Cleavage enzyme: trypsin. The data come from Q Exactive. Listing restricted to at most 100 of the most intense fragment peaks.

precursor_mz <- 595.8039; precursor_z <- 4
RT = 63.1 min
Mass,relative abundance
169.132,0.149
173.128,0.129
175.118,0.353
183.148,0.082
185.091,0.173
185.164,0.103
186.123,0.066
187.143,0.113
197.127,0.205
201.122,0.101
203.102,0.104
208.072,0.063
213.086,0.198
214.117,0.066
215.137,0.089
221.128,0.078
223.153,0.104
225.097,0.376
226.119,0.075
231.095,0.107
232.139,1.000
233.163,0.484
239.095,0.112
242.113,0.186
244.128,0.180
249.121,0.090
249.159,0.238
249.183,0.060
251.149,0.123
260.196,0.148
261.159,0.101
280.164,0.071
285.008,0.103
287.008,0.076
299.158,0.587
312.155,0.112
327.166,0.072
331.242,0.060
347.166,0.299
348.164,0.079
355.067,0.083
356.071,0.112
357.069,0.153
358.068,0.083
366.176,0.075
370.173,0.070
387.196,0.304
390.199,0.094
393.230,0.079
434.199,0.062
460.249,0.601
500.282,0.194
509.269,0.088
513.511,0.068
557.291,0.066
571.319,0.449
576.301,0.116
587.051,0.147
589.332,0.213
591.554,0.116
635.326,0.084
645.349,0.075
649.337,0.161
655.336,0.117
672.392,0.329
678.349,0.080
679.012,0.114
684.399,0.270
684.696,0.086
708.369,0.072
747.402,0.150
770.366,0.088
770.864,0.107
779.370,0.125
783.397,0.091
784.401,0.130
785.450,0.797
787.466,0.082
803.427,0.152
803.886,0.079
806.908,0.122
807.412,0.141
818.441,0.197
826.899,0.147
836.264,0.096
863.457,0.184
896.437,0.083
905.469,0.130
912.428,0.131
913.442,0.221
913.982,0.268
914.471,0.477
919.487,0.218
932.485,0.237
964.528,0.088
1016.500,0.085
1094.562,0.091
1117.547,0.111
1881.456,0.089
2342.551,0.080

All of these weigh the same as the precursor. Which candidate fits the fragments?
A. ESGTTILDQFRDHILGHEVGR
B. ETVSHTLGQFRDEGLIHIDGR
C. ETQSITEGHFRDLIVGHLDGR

The answer is B, ETVSHTLGQFRDEGLIHIDGR. Tally of matched b and y ions: 6 for A, 11 for B and 7 for C.

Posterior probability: 99%
Assignments:
m/z 175.118: y1
m/z 232.139: y2
m/z 347.166: y3
m/z 460.249: y4
m/z 299.158: y5++
m/z 806.908: y14++
m/z 863.457: y15++
m/z 913.982: y16++
m/z 655.336: y17+++
m/z 513.511: y18++++
m/z 231.095: b2
m/z 779.370: b14++
m/z 905.469: y16-NH3++
m/z 1117.547: y20-NH3++
m/z 213.086: b2-H2O
m/z 312.155: b3-H2O
m/z 770.366: b14-H2O++
m/z 770.864: b14-NH3++
m/z 826.899: b15-H2O++
m/z 203.102: a2
m/z 591.554: precursor-NH3++++
m/z 366.176: internal-HID
m/z 807.412: y14++ isotope